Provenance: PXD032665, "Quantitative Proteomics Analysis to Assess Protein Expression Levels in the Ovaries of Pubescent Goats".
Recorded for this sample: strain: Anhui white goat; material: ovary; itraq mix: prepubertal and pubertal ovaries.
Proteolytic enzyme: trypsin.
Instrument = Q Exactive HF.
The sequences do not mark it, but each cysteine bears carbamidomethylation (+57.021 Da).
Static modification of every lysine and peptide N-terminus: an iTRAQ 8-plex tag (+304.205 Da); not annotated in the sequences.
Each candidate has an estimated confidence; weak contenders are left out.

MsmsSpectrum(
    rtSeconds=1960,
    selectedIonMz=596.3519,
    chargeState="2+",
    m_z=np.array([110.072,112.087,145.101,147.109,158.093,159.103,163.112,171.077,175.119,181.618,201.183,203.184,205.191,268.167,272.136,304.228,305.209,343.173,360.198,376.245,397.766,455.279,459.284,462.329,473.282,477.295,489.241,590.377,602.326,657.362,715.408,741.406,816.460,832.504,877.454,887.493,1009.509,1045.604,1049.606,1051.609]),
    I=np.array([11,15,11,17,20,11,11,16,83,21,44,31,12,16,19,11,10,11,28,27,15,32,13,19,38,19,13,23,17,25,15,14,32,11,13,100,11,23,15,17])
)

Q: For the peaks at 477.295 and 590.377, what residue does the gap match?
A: Between the peaks lies a gap of 113.082, matching leucine or isoleucine (L/I), for which the residue mass is 113.084.

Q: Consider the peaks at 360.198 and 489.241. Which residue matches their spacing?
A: The gap is 129.043, which matches glutamate (E), residue mass 129.043.

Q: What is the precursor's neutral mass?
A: (m/z − 1.00728) × 2 = 1190.689 Da.

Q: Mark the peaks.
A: 175.119 (y1 +R) | 360.198 (y3 +AN) | 489.241 (y4 +E) | 602.326 (y5 +I) | 715.408 (y6 +L) | 816.460 (y7 +T) | 376.245 (b1 +A) | 477.295 (b2 +T) | 590.377 (b3 +L) | 832.504 (b5 +IE) | 158.093 (y1-NH3) | 272.136 (y2-NH3) | 343.173 (y3-NH3) | 459.284 (b2-H2O) | 112.087 (imm R-NH3)

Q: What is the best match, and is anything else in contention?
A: ATLIEANR
Match probability: 99%
Lower-ranked matches: none found

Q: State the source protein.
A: Formin like 1 (A0A8C2PDC0), residues 661 to 668 (not unique: other genes encoding it, 6).